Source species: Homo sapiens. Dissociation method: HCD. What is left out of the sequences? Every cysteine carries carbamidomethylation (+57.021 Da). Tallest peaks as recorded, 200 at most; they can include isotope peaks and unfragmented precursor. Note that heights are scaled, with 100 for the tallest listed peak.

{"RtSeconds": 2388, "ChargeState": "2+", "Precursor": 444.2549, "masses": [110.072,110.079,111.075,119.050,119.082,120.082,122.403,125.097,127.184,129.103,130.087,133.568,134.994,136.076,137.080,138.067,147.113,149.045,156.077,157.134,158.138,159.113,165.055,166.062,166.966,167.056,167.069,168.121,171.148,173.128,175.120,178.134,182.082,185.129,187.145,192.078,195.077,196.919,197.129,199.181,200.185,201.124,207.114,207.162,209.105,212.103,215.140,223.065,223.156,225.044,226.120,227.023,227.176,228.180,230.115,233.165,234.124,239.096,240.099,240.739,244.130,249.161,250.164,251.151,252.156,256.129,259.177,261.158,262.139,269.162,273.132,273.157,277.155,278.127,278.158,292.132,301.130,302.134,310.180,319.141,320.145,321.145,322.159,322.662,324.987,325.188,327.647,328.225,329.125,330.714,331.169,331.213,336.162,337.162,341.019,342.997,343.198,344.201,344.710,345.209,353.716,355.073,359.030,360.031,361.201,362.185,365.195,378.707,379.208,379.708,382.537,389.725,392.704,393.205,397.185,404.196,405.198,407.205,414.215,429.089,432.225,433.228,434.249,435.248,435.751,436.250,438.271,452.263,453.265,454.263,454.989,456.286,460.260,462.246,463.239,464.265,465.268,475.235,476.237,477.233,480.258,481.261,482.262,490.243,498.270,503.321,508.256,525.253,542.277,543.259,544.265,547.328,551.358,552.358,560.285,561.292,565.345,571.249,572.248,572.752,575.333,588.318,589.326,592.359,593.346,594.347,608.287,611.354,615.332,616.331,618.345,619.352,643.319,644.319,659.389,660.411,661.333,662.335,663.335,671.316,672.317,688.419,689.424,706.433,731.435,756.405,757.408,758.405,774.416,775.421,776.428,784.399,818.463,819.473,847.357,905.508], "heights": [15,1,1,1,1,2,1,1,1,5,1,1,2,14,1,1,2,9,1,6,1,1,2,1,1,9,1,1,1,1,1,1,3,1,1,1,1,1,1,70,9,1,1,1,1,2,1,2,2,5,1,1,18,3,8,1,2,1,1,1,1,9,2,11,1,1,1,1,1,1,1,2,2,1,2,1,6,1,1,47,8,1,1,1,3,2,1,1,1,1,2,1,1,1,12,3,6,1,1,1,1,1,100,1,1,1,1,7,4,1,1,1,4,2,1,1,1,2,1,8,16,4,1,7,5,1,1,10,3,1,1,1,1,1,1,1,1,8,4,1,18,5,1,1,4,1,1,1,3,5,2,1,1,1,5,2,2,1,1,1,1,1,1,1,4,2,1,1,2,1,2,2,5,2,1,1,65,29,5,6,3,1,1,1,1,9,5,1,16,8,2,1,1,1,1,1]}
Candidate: LLTQLHY
ID confidence: 99%
Modifications: none | Precursor mass error: +4.5 ppm | From protein: Histidine--tRNA ligase, mitochondrial (HARS2, P49590) | Protein's organism: Homo sapiens | Precursor neutral mass: 886.495 Da | Order not shown by the fragments: none
Ions assigned: 182.082 is y1+, 319.141 is y2+, 432.225 is y3+, 560.285 is y4+, 661.333 is y5+, 331.169 is y5++, 774.416 is y6+, 227.176 is b2+, 328.225 is b3+, 456.286 is b4+, 706.433 is b6+, 353.716 is b6++, 301.130 is y2-H2O+, 414.215 is y3-H2O+, 542.277 is y4-H2O+, 543.259 is y4-NH3+, 643.319 is y5-H2O+, 756.405 is y6-H2O+, 378.707 is y6-H2O++, 438.271 is b4-H2O+, 551.358 is b5-H2O+, 688.419 is b6-H2O+, 344.710 is b6-H2O++, 199.181 is a2+, 435.248 is prec-H2O++, 187.145 is int. LT-CO, 197.129 is int. LT-H2O, 212.103 is int. TQ-H2O, 215.140 is int. LT, 223.156 is int. LH-CO, 230.115 is int. TQ, 251.151 is int. LH, 325.188 is int. LTQ-H2O, 343.198 is int. LTQ, 379.208 is int. QLH, 480.258 is int. TQLH, 110.072 is immonium H, 136.076 is immonium Y, 111.075 is immonium H isotope, 137.080 is immonium Y isotope, 200.185 is a2+ isotope, 228.180 is b2+ isotope, 252.156 is int. LH isotope, 302.134 is y2-H2O+ isotope, 320.145 is y2+ isotope, 321.145 is y2+ 2nd isotope, 344.201 is int. LTQ isotope, 345.209 is b6-H2O++ isotope, 433.228 is y3+ isotope, 435.751 is prec-H2O++ isotope, 436.250 is prec-H2O++ 2nd isotope, 481.261 is int. TQLH isotope, 482.262 is int. TQLH 2nd isotope, 544.265 is y4-NH3+ isotope, 552.358 is b5-H2O+ isotope, 561.292 is y4+ isotope, 644.319 is y5-H2O+ isotope, 662.335 is y5+ isotope, 663.335 is y5+ 2nd isotope, 689.424 is b6-H2O+ isotope, 757.408 is y6-H2O+ isotope, 758.405 is y6-H2O+ 2nd isotope, 775.421 is y6+ isotope, 776.428 is y6+ 2nd isotope